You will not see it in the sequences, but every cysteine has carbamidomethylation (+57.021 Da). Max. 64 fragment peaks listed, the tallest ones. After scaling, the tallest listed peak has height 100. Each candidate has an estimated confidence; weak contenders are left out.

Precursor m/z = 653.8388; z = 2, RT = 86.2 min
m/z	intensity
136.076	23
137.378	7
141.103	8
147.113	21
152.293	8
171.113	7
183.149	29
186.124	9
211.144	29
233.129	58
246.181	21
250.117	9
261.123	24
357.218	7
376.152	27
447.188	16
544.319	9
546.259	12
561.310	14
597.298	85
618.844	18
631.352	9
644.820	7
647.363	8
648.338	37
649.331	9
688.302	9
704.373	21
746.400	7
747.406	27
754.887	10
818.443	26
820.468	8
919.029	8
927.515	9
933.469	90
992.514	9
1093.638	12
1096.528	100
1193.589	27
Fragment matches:
| m/z | ion |
|---|---|
| 147.113 | y1 |
| 246.181 | y2 |
| 561.310 | y4 |
| 648.338 | y5 |
| 747.406 | y6 |
| 818.443 | y7 |
| 933.469 | y8 |
| 1096.528 | y9 |
| 1193.589 | y10 |
| 597.298 | y10^2+ |
| 211.144 | b2 |
| 357.218 | y3-H2O |
| 183.149 | a2 |
| 171.113 | int(AV) |
| 233.129 | int(PY-CO) |
| 261.123 | int(PY) |
| 376.152 | int(PYD) |
| 447.188 | int(PYDA) |
| 546.259 | int(PYDAV) |
| 136.076 | Imm-Y |
Putative peptide: LPYDAVSWEVK (prob. 0.99)
Chemical formula: C62H91N13O18; Theoretical neutral mass: 1305.6605 Da; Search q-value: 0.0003; Organism: Ramazzottius varieornatus; Neutral mass: 1305.663 Da

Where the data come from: Species listed for the study: Ramazzottius varieornatus and Hypsibius exemplaris. Proteins were proteolysed with trypsin. The mass spectrometer used was Orbitrap Exploris 480, with HCD as the fragmentation method.